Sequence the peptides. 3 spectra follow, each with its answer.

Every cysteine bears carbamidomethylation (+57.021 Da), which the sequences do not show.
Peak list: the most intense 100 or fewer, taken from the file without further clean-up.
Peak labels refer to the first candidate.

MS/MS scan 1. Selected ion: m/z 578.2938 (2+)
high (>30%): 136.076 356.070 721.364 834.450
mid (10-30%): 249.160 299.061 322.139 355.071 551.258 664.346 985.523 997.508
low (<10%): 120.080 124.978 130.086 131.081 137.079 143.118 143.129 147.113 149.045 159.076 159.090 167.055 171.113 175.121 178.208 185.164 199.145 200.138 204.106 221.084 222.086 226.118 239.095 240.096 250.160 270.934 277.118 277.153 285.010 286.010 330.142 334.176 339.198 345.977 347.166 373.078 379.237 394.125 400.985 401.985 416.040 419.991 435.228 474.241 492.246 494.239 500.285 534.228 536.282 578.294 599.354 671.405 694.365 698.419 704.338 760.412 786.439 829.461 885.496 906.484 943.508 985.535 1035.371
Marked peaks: 120.080: immonium F; 131.081: a2; 136.076: immonium Y; 137.079: immonium Y isotope; 143.118: internal IG-CO; 159.076: b2; 171.113: internal IG; 175.121: y1; 249.160: internal YI-CO; 277.153: internal YI; 322.139: b3; 330.142: y3-NH3; 334.176: internal YIG; 347.166: y3; 435.228: b4; 474.241: b5-H2O; 492.246: b5; 494.239: y4; 534.228: y5-NH3; 551.258: y5; 578.294: p^2+; 664.346: y6; 704.338: y7-NH3; 721.364: y7; 834.450: y8; 997.508: y9
Peptide call: SAYIGLGFGDR
Confidence: very strong
Also possible: none in contention
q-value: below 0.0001 | From protein: NECAP-like protein CG9132 (LOC113504499, A0A7E5WQJ5) | Location: 100-110 | Order not shown by the fragments: S1-A2, G9-D10

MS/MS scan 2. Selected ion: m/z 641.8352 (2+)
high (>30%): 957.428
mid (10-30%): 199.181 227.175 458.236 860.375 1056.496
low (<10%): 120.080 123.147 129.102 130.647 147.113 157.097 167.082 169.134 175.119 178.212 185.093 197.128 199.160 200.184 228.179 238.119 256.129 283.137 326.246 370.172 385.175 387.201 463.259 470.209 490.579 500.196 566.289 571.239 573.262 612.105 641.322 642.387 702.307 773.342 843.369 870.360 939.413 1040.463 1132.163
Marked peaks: 157.097: internal PS-CO; 167.082: internal PS-H2O; 169.134: internal VP-CO; 175.119: y1; 185.093: internal PS; 197.128: internal VP; 199.181: a2; 200.184: a2 isotope; 227.175: b2; 228.179: b2 isotope; 238.119: internal PSA-H2O; 256.129: internal PSA; 326.246: b3; 370.172: y3-NH3; 385.175: internal PSAE; 387.201: y3; 458.236: y4; 470.209: y9-H2O^2+; 500.196: internal PSAED; 571.239: internal PSAEDA; 573.262: y5; 702.307: y6; 773.342: y7; 860.375: y8; 939.413: y9-H2O; 957.428: y9; 1056.496: y10
Peptide call: LIVPSAEDAPDR
Confidence: very strong
Also possible: none in contention
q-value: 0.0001 | From protein: Uncharacterized protein LOC113504270 isoform X1 (LOC113504270, A0A7E5WPN8) | Location: 760-771 | Order not shown by the fragments: P10-D11

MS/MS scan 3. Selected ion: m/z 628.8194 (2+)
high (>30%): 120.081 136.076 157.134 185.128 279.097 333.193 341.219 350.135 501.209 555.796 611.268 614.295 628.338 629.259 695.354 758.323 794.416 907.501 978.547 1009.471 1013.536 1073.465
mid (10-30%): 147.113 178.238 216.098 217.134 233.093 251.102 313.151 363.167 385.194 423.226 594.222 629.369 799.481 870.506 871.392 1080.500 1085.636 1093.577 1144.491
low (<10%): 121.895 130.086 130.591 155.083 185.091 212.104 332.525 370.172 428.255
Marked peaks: 120.081: immonium F; 130.086: y1-NH3; 136.076: immonium Y; 147.113: y1; 157.134: internal AL-CO; 185.128: internal AL; 216.098: internal SQ; 251.102: a2; 279.097: b2; 333.193: y2; 350.135: b3; 363.167: internal SQF; 695.354: y5; 794.416: y6; 907.501: y7; 978.547: y8; 1093.577: y9
Peptide call: YDALVSQFWK
Confidence: very strong
Also possible: none in contention
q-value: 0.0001 | From protein: non-specific serine/threonine protein kinase (LOC113504773, A0A7E5WQI7) | Location: 1253-1262 | Order not shown by the fragments: S6-F8

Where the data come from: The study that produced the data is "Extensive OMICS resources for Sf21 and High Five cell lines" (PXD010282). Organisms in this study: Spodoptera frugiperda and Trichoplusia ni. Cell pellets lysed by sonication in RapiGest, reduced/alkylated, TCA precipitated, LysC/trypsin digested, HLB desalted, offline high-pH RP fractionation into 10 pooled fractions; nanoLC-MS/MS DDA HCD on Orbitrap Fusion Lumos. The sample was digested using trypsin. Fragments with a clear isotope pattern were recalculated as singly charged ions.